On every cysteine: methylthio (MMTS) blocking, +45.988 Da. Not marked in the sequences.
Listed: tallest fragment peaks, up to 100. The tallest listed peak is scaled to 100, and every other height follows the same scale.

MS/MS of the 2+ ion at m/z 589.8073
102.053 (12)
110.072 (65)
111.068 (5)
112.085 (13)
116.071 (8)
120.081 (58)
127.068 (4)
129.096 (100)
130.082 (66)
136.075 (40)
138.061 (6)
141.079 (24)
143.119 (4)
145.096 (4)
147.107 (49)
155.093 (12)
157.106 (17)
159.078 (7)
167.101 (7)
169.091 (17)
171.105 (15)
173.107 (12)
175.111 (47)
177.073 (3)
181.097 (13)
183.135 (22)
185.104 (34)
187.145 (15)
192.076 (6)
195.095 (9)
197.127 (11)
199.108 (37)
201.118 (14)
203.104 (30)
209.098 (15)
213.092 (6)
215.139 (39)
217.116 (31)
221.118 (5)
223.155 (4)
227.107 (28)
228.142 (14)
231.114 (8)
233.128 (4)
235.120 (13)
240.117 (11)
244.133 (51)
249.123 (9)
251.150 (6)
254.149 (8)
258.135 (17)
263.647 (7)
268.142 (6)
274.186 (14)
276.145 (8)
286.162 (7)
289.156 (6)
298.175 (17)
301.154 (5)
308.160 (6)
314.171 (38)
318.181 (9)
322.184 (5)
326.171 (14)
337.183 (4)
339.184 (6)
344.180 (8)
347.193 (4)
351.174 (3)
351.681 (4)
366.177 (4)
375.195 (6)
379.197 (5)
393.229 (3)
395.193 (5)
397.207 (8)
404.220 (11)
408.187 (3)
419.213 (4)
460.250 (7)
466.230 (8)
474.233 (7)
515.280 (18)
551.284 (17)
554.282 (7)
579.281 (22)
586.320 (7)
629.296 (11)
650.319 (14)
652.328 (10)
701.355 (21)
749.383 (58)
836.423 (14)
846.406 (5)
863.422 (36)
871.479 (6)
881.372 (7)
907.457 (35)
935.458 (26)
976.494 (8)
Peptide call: TTINPTFQEK - very strong
Matched intensity: 19%
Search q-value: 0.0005
Measured neutral mass: 1177.600 Da
Residues the ladder does not order: Q8-K10
Identified fragments: 120.081: imm F, 749.383: y6, 175.111: a2, 863.422: y7, 203.104: b2, 551.284: y4, 298.175: b3-H2O, 404.220: y3, 652.328: y5, 976.494: y8, 375.195: y6 2+, 846.406: y7-NH3

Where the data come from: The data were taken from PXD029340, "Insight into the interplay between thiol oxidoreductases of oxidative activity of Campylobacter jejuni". The sample was taken from Campylobacter jejuni subsp. jejuni 81116. Sample details: strain: 81116; genome: CP000814; material: cells; extract: periplasmic proteins (osmotic shock, TCA precipitation); medium: BHI with 5% fetal bovine serum; time: 16-18 h; setting: microaerobic, 37 °C. The enzyme used for digestion was trypsin. The instrument in this experiment was Q Exactive.